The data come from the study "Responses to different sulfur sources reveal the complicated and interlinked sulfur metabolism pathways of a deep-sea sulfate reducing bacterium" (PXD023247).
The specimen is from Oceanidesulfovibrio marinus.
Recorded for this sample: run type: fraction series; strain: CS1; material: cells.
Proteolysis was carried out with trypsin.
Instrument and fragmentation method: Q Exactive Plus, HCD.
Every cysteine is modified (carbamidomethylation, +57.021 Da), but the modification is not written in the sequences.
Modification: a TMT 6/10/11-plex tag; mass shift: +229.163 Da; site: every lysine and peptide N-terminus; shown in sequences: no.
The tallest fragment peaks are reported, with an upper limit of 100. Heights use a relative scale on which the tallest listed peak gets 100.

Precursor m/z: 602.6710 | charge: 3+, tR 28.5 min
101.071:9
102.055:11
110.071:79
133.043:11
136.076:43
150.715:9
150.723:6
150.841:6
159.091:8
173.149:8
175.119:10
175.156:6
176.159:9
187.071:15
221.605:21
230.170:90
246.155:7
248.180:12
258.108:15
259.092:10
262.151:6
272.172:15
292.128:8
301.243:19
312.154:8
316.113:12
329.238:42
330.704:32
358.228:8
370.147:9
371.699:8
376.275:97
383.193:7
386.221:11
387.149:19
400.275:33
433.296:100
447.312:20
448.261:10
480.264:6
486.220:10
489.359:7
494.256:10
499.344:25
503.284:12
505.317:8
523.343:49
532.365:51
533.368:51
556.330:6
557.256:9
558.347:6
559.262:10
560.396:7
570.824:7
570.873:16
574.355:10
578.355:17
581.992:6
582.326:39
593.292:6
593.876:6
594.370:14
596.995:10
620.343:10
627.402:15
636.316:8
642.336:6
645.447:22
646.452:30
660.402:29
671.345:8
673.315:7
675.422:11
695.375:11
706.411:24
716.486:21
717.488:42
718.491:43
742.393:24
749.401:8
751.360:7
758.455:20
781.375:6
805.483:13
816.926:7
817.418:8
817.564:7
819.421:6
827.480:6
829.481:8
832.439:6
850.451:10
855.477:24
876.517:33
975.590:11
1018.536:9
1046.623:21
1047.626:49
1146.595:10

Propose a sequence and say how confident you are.
PTQEGLYQHFK
Estimated probability: 99%

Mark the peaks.
mz,ion
376.275,y_1
230.170,tag ion
110.071,Imm-H
523.343,y_2
136.076,Imm-Y
400.275,a_2
330.704,y_3^2
660.402,y_3
855.477,b_6
742.393,b_5
102.055,Imm-E
386.221,y_4-NH3^2
596.995,precursor-NH3^3
1146.595,b_8
101.071,Imm-Q
1018.536,b_7
827.480,a_6
556.330,b_3
642.336,b_9^2

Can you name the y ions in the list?
y1, y2 and y3.

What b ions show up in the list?
b3, b5, b6, b7, b8 and b9.

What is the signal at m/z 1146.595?
Peak m/z 1146.595 -> b_8: the first 8 residues (PTQEGLYQ), charge 1+.

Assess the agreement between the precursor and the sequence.
Referenced to the computed m/z of 602.6699, the error is +1.9 ppm.